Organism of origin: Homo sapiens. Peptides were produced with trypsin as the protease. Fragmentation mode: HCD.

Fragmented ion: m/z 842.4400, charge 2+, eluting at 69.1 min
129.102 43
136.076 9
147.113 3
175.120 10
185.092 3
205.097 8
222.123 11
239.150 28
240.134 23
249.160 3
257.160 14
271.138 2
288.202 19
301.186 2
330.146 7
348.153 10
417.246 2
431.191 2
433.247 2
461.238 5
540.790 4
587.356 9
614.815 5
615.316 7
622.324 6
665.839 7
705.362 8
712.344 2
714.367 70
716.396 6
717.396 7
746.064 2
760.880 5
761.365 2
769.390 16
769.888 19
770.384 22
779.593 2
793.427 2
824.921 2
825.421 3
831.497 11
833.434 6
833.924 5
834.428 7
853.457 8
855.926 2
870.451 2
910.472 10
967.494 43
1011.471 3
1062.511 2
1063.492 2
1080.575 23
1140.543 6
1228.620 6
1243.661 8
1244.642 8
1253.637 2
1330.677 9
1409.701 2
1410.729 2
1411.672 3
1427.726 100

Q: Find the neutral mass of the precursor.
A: 1682.865 Da, calculated as (m/z − 1.00728) × 2.

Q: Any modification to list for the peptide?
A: No, there is none to report.

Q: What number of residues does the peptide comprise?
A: Length: 15 residues.

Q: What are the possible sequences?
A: KQPSYIGGHEGLELR
Match probability: 99%

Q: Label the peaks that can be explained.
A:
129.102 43 ?
136.076 9 Y immonium
147.113 3 ?
175.120 10 y1
185.092 3 int PS
205.097 8 ?
222.123 11 ?
239.150 28 b2-H2O
240.134 23 b2-NH3
249.160 3 ?
257.160 14 b2
271.138 2 ?
288.202 19 y2
301.186 2 ?
330.146 7 int PSY-H2O
348.153 10 int PSY
417.246 2 y3
431.191 2 ?
433.247 2 ?
461.238 5 int PSYI
540.790 4 y10^2+
587.356 9 y5
614.815 5 ?
615.316 7 ?
622.324 6 y11^2+
665.839 7 y12^2+
705.362 8 y13-H2O^2+
712.344 2 ?
714.367 70 y13^2+
716.396 6 y6
717.396 7 b6
746.064 2 ?
760.880 5 ?
761.365 2 ?
769.390 16 y14-H2O^2+
769.888 19 y14-NH3^2+
770.384 22 y14-NH3^2+ 13C
779.593 2 ?
793.427 2 ?
824.921 2 ?
825.421 3 ?
831.497 11 ?
833.434 6 prec-H2O^2+
833.924 5 prec-NH3^2+
834.428 7 prec-NH3^2+ 13C
853.457 8 y7
855.926 2 ?
870.451 2 ?
910.472 10 y8
967.494 43 y9
1011.471 3 ?
1062.511 2 ?
1063.492 2 ?
1080.575 23 y10
1140.543 6 ?
1228.620 6 ?
1243.661 8 y11
1244.642 8 ?
1253.637 2 ?
1330.677 9 y12
1409.701 2 y13-H2O
1410.729 2 ?
1411.672 3 ?
1427.726 100 y13